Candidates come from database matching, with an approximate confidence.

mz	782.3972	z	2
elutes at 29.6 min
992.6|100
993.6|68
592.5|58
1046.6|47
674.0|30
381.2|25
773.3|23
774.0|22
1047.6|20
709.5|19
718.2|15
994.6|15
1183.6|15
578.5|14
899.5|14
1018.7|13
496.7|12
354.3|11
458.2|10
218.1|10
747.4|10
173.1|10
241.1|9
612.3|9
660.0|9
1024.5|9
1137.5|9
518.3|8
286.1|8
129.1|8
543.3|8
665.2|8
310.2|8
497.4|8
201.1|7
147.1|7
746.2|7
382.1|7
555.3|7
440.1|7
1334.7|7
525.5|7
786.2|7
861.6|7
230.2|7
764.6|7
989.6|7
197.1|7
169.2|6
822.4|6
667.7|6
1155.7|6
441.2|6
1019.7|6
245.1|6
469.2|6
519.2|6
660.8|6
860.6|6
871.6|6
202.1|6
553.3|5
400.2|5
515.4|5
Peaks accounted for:
m/z 147.1: y1
m/z 218.1: y2
m/z 381.2: y3
m/z 518.3: y4
m/z 665.2: y5
m/z 525.5: y9^2+
m/z 718.2: y13^2+
m/z 400.2: b4
m/z 515.4: b5
m/z 899.5: b9
m/z 1046.6: b10
m/z 1183.6: b11
m/z 592.5: b11^2+
m/z 674.0: b12^2+
m/z 129.1: y1-H2O
m/z 201.1: y2-NH3
m/z 169.2: b2-H2O
m/z 1155.7: a11
m/z 773.3: precursor-H2O^2+
m/z 1047.6: b10 13C
Rank 1: EGGRDAISIFHYAK
Reliability: 0.99
Calculated monoisotopic mass: 1562.7841 Da | Mass error: -2.7 ppm | Explained intensity: 38% | Bond coverage: 8 of 13 | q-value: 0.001 | Protein: Myelin protein P0 (Mpz, P27573) | Position in protein: 71-84 | Protein's organism: Mus musculus | Measured neutral mass: 1562.780 Da | Cleavage: one end was not made by the enzyme | Residues whose order the peaks leave open: G2-R4, A6-I9

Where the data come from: The origin of the sample is Mus musculus. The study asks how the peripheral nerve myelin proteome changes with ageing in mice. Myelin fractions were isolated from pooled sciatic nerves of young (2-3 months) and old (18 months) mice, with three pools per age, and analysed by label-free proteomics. Conditions of this sample: strain: C57BL/6J; material: sciatic nerve myelin fraction (pooled nerves); extract: myelin isolated by sucrose gradient ultracentrifugation. Proteins were subjected to digestion with trypsin. The peptide ions were fragmented by HCD; the mass spectrometer was Orbitrap Fusion Lumos. Low-resolution MS/MS; allow 0.5 m/z on fragment masses.